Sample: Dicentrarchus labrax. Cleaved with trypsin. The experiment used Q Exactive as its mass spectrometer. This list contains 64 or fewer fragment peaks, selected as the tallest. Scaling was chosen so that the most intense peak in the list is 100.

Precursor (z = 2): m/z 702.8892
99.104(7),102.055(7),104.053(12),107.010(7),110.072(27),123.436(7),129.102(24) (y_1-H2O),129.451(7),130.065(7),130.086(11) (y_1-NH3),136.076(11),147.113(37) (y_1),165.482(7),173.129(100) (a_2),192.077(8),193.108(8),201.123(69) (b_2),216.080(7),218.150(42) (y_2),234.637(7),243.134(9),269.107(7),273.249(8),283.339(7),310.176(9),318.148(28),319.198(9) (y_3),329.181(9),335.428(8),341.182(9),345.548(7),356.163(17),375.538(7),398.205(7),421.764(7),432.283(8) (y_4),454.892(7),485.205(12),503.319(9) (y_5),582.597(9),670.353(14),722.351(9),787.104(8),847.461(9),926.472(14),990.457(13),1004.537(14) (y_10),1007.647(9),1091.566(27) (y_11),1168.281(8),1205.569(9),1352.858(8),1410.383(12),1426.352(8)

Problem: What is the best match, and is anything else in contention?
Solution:
1. SIISGTNTQALTAK [99%]

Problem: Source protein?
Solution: Rho GTPase-activating protein 17 (arhgap17a, A0A8C4GPL9), residues 173 to 186.

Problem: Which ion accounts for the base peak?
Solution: At m/z 173.129 the ion is a_2, which denotes the first 2 residues (SI), charge 1+, minus CO.

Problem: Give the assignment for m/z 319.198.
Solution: The identity of the m/z 319.198 peak is y_3: the last 3 residues (TAK), charge 1+.

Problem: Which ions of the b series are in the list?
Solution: b2.